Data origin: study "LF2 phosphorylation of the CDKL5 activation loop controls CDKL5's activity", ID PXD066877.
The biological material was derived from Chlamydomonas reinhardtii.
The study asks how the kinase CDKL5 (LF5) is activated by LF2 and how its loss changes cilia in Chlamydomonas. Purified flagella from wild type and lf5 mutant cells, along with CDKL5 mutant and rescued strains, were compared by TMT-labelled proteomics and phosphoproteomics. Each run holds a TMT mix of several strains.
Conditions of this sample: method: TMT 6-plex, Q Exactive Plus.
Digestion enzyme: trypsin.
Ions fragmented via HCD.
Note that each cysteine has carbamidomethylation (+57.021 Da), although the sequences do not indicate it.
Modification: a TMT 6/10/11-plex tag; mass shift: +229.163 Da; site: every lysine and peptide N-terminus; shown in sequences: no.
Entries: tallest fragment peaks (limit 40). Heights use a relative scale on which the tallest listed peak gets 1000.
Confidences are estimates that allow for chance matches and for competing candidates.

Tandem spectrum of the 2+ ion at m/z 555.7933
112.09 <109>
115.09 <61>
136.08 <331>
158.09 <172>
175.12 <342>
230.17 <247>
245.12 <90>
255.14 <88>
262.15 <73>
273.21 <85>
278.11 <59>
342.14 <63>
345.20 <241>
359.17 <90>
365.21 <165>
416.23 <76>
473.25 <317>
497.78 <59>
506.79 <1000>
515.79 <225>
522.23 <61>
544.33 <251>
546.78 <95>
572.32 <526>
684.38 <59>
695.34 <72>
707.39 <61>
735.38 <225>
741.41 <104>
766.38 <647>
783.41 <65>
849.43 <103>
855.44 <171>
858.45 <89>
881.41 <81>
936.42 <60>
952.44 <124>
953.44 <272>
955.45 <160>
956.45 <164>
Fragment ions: 175.12 = y1 +R, 262.15 = y2 +S, 695.34 = y6, 766.38 = y7 +A, 345.20 = b1 +D, 416.23 = b2 +A, 473.25 = b3 +G, 572.32 = b4 +V, 735.38 = b5 +Y, 849.43 = b6 +N, 158.09 = y1-17, 245.12 = y2-17, 359.17 = y3-17, 522.23 = y4-17, 544.33 = a4, 707.39 = a5, 546.78 = parent-18^2, 278.11 = int. YN, 112.09 = imm R-17, 136.08 = imm Y, 230.17 = intact tag
Proposed peptide: DAGVYNSR
Certainty: very strong
Alternative assignments: -
Modifications: only the fixed ones; Molecular formula: C44[13C]4H76N13[15N]O16; Share of listed intensity explained: 57%; Species: Chlamydomonas reinhardtii; Measured neutral mass: 1109.572 Da; Residues the ladder does not order: none